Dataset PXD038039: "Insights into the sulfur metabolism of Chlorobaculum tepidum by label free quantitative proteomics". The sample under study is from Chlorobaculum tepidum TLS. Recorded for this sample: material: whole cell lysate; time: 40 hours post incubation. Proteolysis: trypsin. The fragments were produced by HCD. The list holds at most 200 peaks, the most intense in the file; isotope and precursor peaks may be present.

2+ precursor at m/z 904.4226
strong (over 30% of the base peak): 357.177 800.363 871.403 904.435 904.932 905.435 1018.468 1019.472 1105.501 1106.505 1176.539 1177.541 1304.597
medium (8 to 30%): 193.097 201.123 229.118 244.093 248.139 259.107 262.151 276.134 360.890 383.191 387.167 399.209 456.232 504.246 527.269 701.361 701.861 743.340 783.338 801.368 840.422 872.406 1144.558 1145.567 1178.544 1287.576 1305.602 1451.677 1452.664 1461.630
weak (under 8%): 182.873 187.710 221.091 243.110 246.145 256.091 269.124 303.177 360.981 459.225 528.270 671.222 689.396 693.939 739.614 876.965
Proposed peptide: LDQFQASFAGSEAGHSR
Chance of being right: 0.99
Error: +1.2 ppm
Cleavages seen: 13 of 16
From protein: Phosphofructokinase (pfk-1, Q8KC23)
Protein positions: 61-77
Protein's organism: Chlorobaculum tepidum
Order not shown by the fragments: L1-D2, S11-E12, S16-R17
Fragment matches:
201.123: a2
229.118: b2
244.093: internal DQ
248.139: internal QF-CO
262.151: y2
276.134: internal QF
357.177: b3
399.209: y3
456.232: y4
504.246: b4
527.269: y5
528.270: y5 M+1
743.340: y7
783.338: y8-NH3
800.363: y8
801.368: y8 M+1
871.403: y9
872.406: y9 M+1
1018.468: y10
1019.472: y10 M+1
1105.501: y11
1106.505: y11 M+1
1176.539: y12
1177.541: y12 M+1
1178.544: y12 M+2
1287.576: y13-NH3
1304.597: y13
1305.602: y13 M+1
1451.677: y14